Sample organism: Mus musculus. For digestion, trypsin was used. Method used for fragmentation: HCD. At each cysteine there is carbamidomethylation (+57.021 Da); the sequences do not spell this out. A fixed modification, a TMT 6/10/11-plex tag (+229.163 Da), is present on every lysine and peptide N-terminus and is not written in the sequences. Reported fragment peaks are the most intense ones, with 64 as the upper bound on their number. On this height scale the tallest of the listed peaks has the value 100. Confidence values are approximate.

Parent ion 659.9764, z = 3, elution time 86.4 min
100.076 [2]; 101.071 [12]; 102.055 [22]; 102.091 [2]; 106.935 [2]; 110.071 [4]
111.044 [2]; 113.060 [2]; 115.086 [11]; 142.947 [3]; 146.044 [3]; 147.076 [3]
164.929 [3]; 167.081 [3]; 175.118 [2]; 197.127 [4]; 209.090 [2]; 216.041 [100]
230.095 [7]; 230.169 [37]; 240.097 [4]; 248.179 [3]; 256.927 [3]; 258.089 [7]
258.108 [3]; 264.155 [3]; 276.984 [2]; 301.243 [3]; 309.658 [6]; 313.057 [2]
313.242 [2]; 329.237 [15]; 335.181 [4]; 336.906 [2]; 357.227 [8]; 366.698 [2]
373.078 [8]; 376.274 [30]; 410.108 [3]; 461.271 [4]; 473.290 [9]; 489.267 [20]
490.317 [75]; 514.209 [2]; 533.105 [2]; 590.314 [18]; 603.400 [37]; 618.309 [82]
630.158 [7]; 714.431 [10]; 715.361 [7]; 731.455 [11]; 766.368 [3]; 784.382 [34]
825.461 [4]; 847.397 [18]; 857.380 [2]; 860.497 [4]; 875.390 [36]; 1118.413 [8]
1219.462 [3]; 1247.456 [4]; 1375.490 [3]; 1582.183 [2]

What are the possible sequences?
VCEPCY(ph)EQLNK (0.99)

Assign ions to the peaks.
imm(Q) at 101.071 | imm(E) at 102.055 | imm(Y(ph)) at 216.041 | internal PC-CO at 230.095 | intact tag at 230.169 | internal EQ-H2O at 240.097 | internal PC at 258.089 | internal EQ at 258.108 | a1 at 301.243 | b1 at 329.237 | internal Y(ph)E at 373.078 | y1 at 376.274 | a2 at 461.271 | y2-NH3 at 473.290 | b2 at 489.267 | y2 at 490.317 | internal CY(ph)E at 533.105 | a3 at 590.314 | y3 at 603.400 | b3 at 618.309 | internal EPCY(ph) at 630.158 | y4-NH3 at 714.431 | b4 at 715.361 | y4 at 731.455 | a5 at 847.397 | b5-H2O at 857.380 | y5 at 860.497 | b5 at 875.390 | b6 at 1118.413 | a7 at 1219.462 | b7 at 1247.456

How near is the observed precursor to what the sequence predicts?
The error is -3.5 ppm, given a calculated m/z of 659.9787.

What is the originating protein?
Hepatocyte growth factor-regulated tyrosine kinase substrate (Hgs, Q99LI8), residues 211 to 221.